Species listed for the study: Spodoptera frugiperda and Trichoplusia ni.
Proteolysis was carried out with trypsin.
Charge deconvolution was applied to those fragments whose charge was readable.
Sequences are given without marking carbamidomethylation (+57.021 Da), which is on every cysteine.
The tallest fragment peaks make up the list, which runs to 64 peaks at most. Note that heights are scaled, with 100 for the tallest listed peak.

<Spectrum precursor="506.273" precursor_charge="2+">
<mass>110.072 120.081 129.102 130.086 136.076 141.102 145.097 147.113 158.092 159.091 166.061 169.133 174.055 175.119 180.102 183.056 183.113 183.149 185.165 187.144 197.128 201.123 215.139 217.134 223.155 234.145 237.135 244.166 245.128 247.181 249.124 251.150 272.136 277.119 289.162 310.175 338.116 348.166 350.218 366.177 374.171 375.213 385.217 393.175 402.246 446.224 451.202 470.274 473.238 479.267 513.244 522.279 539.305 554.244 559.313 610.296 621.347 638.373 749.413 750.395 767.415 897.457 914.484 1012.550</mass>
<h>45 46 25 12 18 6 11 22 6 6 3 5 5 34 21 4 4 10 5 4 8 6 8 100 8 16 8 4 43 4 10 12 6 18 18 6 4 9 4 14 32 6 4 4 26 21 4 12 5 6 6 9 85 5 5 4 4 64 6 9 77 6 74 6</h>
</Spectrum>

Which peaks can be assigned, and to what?
110.072  Imm-H
120.081  Imm-F
158.092  y1-NH3
175.119  y1
217.134  a2
223.155  int HI-CO
237.135  int VH
245.128  b2
249.124  int FE-CO
251.150  int HI
272.136  y2-NH3
277.119  int FE
289.162  y2
348.166  int EVH-H2O
350.218  int VHI
366.177  int EVH
374.171  b3
385.217  y3-NH3
402.246  y3
473.238  b4
513.244  int FEVH
522.279  y4-NH3
539.305  y4
610.296  b5
621.347  y5-NH3
638.373  y5
750.395  y6-NH3
767.415  y6
897.457  y7-NH3
914.484  y7

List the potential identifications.
1. PFEVHINR | 99%

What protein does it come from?
Nucleolar protein 14 homolog (LOC118270217, A0A9R0D6I3, Spodoptera frugiperda), residues 31 to 38; the same sequence is also encoded elsewhere (other genes: 1).